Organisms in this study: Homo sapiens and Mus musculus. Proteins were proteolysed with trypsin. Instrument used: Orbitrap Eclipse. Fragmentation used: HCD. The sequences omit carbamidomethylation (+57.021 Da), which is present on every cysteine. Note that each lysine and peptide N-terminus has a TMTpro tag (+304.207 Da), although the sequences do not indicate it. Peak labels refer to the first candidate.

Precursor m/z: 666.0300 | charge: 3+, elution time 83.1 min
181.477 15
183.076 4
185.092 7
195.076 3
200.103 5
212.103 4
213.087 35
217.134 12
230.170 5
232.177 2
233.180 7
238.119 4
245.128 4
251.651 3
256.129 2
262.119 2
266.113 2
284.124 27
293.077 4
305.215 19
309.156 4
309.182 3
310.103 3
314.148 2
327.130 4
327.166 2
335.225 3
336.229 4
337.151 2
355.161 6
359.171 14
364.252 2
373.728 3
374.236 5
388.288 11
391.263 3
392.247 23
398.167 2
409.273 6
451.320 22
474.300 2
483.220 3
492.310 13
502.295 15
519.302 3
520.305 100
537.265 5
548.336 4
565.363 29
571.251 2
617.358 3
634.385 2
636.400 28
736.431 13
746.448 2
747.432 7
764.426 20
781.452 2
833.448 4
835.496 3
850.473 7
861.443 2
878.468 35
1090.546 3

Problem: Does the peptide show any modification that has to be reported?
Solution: Negative.

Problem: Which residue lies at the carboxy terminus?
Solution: Residue: lysine (K).

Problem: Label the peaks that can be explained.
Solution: y1 +K 451.320; y2 +N 565.363; y3 +A 636.400; y5 +AQ 835.496; b1 +S 392.247; b2 +Q 520.305; b3 +P 617.358; b4 +F 764.426; b5 +N 878.468; b7 +PD 1090.546; y2-NH3 548.336; y4-H2O 746.448; y4-NH3 747.432; b2-H2O 502.295; b5-NH3 861.443; a1 364.252; a2 492.310; a4 736.431; a5 850.473; internal PD-CO 185.092; internal AQ 200.103; internal NP 212.103; internal PD 213.087; internal PF-CO 217.134; internal PF 245.128; internal FN 262.119; internal PDA 284.124; internal QAN 314.148; internal NPD 327.130; internal PDAA 355.161; internal PFN 359.171; internal NPDA 398.167; internal PDAAQ 483.220; internal PFNPD 571.251; cleaved tag 305.215

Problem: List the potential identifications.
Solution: SQPFNPDAAQANK
Conf.: secure, 99%

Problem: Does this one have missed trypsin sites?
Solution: Zero.